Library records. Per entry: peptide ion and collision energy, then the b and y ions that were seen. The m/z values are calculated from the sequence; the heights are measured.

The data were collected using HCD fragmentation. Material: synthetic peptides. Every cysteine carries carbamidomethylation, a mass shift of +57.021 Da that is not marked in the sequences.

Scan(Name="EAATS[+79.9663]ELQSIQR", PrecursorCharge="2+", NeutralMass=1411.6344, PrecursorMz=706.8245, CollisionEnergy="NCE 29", ions=[(175.119,24.0,"y1"),(201.087,32.0,"b2"),(272.124,17.0,"b3"),(303.178,43.0,"y2"),(372.722,2.0,"y6²⁺"),(373.172,7.0,"b4"),(416.262,19.0,"y3"),(503.294,99.0,"y4"),(606.785,5.0,"y10²⁺"),(631.352,100.0,"y5"),(669.213,2.0,"b6"),(744.436,64.0,"y6"),(873.479,22.0,"y7"),(1040.477,31.0,"y8"),(1141.525,10.0,"y9"),(1212.562,8.0,"y10")])

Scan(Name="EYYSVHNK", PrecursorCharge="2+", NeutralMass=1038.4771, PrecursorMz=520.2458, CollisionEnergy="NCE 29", ions=[(147.113,37.0,"y1"),(261.156,27.0,"y2"),(292.661,7.0,"y5²⁺"),(293.113,22.0,"b2"),(374.193,34.0,"y6²⁺"),(398.215,49.0,"y3"),(455.725,11.0,"y7²⁺"),(497.283,23.0,"y4"),(584.315,87.0,"y5"),(747.378,100.0,"y6"),(779.336,4.0,"b6"),(893.379,11.0,"b7"),(910.442,11.0,"y7")])

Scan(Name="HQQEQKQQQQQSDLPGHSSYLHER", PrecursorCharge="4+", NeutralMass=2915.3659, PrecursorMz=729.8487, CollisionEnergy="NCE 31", ions=[(175.119,23.1,"y1"),(266.125,46.1,"b2"),(304.162,10.3,"y2"),(394.183,5.1,"b3"),(441.220,17.9,"y3"),(446.220,7.7,"y7²⁺"),(454.223,12.8,"b7²⁺"),(514.749,35.9,"y8²⁺"),(518.252,5.1,"b8²⁺"),(523.226,20.5,"b4"),(554.305,12.8,"y4"),(582.281,7.7,"b9²⁺"),(591.786,79.5,"y10²⁺"),(646.311,7.7,"b10²⁺"),(648.328,48.7,"y11²⁺"),(651.284,25.6,"b5"),(675.988,5.1,"b17³⁺"),(704.998,10.3,"b18³⁺"),(705.842,5.1,"y12²⁺"),(710.340,7.7,"b11²⁺"),(749.358,17.9,"y13²⁺"),(779.379,15.4,"b6"),(804.400,51.3,"y6"),(811.369,41.0,"b13²⁺"),(813.387,10.3,"y14²⁺"),(867.911,15.4,"b14²⁺"),(877.416,5.1,"y15²⁺"),(884.423,7.7,"y22³⁺"),(891.432,100.0,"y7"),(944.948,7.7,"b16²⁺"),(1005.475,5.1,"y17²⁺"),(1013.478,5.1,"b17²⁺"),(1028.491,10.3,"y8"),(1035.497,7.7,"b8"),(1069.504,5.1,"y18²⁺"),(1085.512,20.5,"y9"),(1163.555,5.1,"b9"),(1182.565,46.1,"y10"),(1295.649,5.1,"y11")])

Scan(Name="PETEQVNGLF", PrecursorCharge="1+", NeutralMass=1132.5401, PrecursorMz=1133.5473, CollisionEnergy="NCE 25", ions=[(227.103,6.0,"b2"),(328.150,13.0,"b3"),(450.235,3.0,"y4"),(457.193,23.0,"b4"),(585.251,72.0,"b5"),(677.362,12.0,"y6"),(684.320,100.0,"b6"),(798.363,35.0,"b7"),(806.404,2.0,"y7"),(855.384,27.0,"b8"),(907.452,4.0,"y8"),(968.468,65.0,"b9")])

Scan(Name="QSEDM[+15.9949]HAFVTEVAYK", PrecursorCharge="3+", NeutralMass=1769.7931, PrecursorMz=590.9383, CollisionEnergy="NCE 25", ions=[(147.113,18.9,"y1"),(310.176,16.2,"y2"),(355.690,13.5,"y6²⁺"),(381.213,13.5,"y3"),(405.224,5.4,"y7²⁺"),(408.153,4.1,"b7²⁺"),(480.282,23.0,"y4"),(582.806,16.2,"y10²⁺"),(609.324,28.4,"y5"),(656.324,44.6,"y11²⁺"),(710.372,100.0,"y6"),(713.837,43.2,"y12²⁺"),(778.359,35.1,"y13²⁺"),(809.440,50.0,"y7"),(821.875,35.1,"y14²⁺"),(956.509,37.8,"y8"),(1027.546,12.2,"y9")])

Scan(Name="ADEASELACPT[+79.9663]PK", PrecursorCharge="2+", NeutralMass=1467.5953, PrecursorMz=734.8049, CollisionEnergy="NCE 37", ions=[(147.113,22.0,"y1"),(187.071,100.0,"b2"),(244.166,49.0,"y2"),(316.114,85.0,"b3"),(387.151,14.0,"b4"),(474.183,7.0,"b5"),(522.232,60.0,"y4"),(682.263,29.0,"y5"),(753.300,58.0,"y6"),(866.384,43.0,"y7"),(995.427,19.0,"y8"),(1082.459,46.0,"y9"),(1153.496,15.0,"y10")])

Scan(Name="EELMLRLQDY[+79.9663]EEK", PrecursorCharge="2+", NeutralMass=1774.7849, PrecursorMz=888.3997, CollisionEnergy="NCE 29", ions=[(147.113,49.0,"y1"),(259.092,38.0,"b2"),(276.155,66.0,"y2"),(372.177,21.0,"b3"),(405.198,12.0,"y3"),(503.217,6.0,"b4"),(637.295,12.0,"y9²⁺"),(648.228,100.0,"y4"),(686.304,11.0,"b10²⁺"),(702.815,14.0,"y10²⁺"),(750.826,5.0,"b11²⁺"),(759.357,64.0,"y11²⁺"),(763.255,23.0,"y5"),(772.402,28.0,"b6"),(815.347,6.0,"b12²⁺"),(823.878,21.0,"y12²⁺"),(885.486,15.0,"b7"),(1004.397,24.0,"y7"),(1013.545,36.0,"b8"),(1128.572,87.0,"b9"),(1160.498,11.0,"y8"),(1273.582,13.0,"y9"),(1371.601,15.0,"b10"),(1404.623,7.0,"y10"),(1500.644,23.0,"b11"),(1629.687,23.0,"b12")])

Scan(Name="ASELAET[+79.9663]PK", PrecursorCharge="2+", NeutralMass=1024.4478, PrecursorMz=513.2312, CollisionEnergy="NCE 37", ions=[(147.113,13.0,"y1"),(159.076,30.0,"b2"),(244.166,100.0,"y2"),(288.119,15.0,"b3"),(313.133,3.0,"y5²⁺"),(401.203,3.0,"b4"),(425.180,13.0,"y3"),(554.222,16.0,"y4"),(625.259,97.0,"y5"),(738.343,58.0,"y6"),(867.386,8.0,"y7"),(954.418,7.0,"y8")])